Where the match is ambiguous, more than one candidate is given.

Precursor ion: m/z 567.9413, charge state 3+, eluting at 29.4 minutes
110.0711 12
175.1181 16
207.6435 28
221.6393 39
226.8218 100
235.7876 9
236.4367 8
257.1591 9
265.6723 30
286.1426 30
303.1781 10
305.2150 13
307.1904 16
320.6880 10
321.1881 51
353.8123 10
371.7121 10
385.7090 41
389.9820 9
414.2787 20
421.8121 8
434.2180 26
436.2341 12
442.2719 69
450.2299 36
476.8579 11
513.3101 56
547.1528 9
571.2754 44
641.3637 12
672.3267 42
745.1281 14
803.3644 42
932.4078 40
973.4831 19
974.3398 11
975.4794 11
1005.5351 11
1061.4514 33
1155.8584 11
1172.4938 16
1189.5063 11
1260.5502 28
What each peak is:
175.12	y1 +R
303.18	y2 +Q
434.22	y3 +M
571.28	y4 +H
286.14	y4^2
672.33	y5 +T
803.36	y6 +M
932.41	y7 +E
1061.45	y8 +E
1189.51	y9 +Q
1260.55	y10 +A
442.27	b1 +(+304.21)-H
221.64	b1^2
513.31	b2 +A
257.16	b2^2
641.36	b3 +Q
321.19	b3^2
385.71	b4^2 +E
450.23	b5^2 +E
1172.49	y9-NH3
414.28	a1
110.07	Imm-H
305.22	whole tag
Proposed peptides:
- (+304.21)-HAQEEMTHMQR: high, 99%
Formula: C63[13C]7H113N21[15N]2O22S2
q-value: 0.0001
Measured neutral mass: 1700.802 Da
Order not shown by the fragments: none

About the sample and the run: The digesting enzyme was trypsin. The mass spectrometer used for acquisition was Orbitrap Fusion Lumos.